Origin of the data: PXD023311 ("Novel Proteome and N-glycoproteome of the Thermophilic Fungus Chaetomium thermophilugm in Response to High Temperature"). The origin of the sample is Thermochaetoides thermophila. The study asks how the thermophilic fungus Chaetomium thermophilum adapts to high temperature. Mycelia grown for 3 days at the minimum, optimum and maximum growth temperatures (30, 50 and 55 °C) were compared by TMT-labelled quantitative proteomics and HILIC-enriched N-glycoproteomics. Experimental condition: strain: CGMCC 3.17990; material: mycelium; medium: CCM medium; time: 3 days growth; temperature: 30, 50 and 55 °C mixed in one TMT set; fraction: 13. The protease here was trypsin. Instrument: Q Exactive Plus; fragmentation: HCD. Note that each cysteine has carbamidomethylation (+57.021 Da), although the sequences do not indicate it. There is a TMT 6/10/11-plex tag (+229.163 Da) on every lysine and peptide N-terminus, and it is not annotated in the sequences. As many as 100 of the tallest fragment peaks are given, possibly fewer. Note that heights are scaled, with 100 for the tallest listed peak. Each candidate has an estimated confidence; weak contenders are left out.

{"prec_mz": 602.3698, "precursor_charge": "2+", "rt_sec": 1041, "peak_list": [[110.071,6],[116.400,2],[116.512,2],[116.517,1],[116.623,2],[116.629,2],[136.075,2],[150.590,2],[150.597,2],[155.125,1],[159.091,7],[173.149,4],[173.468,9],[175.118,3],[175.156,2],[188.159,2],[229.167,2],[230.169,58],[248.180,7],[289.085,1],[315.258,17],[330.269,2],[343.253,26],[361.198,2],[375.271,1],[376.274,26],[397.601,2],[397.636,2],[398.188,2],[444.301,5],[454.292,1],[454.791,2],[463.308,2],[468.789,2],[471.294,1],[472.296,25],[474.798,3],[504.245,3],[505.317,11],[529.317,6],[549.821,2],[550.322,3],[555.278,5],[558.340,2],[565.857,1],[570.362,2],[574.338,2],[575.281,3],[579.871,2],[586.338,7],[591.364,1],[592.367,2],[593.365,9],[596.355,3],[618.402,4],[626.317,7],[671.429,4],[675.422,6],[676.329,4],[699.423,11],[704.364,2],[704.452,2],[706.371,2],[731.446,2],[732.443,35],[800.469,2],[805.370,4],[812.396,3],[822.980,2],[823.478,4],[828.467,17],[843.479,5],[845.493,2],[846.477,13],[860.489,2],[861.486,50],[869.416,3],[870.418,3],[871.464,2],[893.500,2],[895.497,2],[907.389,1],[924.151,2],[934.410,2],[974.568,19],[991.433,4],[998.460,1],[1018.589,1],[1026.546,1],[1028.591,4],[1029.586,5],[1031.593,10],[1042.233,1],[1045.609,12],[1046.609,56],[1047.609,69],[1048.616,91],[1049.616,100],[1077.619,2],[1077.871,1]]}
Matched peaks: 376.274: y1 +K | 505.317: y2 +E | 618.402: y3 +L | 675.422: y4 +G | 732.443: y5 +G | 861.486: y6 +E | 343.253: b1 +I | 472.296: b2 +E | 529.317: b3 +G | 586.338: b4 +G | 699.423: b5 +L | 828.467: b6 +E | 843.479: y6-H2O | 315.258: a1 | 444.301: a2 | 558.340: a4 | 671.429: a5 | 800.469: a6 | 593.365: p-H2O++ | 230.169: intact tag
Proposed peptide: IEGGLEK
Confidence: strong
Lower-ranked matches: LEGGLEK (very weak)
These differ only by I and L, which have the same mass.
Chemical formula: C48[13C]8H96N10[15N]2O16; Monoisotopic mass: 1202.7276 Da; Error: -2.1 ppm; Intensity explained: 37%; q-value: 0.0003; Neutral mass: 1202.725 Da